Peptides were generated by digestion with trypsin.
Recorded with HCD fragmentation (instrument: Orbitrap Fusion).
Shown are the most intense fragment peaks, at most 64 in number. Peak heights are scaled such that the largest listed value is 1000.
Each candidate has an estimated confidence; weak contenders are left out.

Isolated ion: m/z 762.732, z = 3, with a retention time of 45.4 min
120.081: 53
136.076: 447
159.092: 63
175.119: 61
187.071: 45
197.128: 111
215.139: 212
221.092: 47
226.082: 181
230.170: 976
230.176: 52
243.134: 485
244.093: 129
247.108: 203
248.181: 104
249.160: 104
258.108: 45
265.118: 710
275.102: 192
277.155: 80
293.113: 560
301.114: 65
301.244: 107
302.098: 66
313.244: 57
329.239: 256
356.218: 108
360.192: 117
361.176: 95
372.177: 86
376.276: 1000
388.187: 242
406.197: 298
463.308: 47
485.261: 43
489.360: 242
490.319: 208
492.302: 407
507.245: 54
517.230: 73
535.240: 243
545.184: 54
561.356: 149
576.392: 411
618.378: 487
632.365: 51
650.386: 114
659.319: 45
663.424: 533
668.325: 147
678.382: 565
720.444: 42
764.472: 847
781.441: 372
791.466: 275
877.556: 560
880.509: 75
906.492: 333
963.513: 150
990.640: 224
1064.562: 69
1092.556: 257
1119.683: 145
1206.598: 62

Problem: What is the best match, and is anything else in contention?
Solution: [+229.1629]-VYWIDGENEAVYGANK[+229.1629] (confident, 99%)

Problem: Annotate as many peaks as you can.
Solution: 136.076 Imm-Y, 159.092 Imm-W, 230.170 cleaved tag, 301.114 int. GEN, 301.244 a1, 302.098 int. DGE, 329.239 b1, 376.276 y1, 490.319 y2, 492.302 b2, 561.356 y3, 618.378 y4, 650.386 a3, 678.382 b3, 781.441 y5, 791.466 b4, 880.509 y6, 906.492 b5, 963.513 b6, 1064.562 a7, 1092.556 b7, 1206.598 b8

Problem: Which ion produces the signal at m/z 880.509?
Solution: That's y6 at m/z 880.509, in other words the last 6 residues (VYGANK), charge 1+.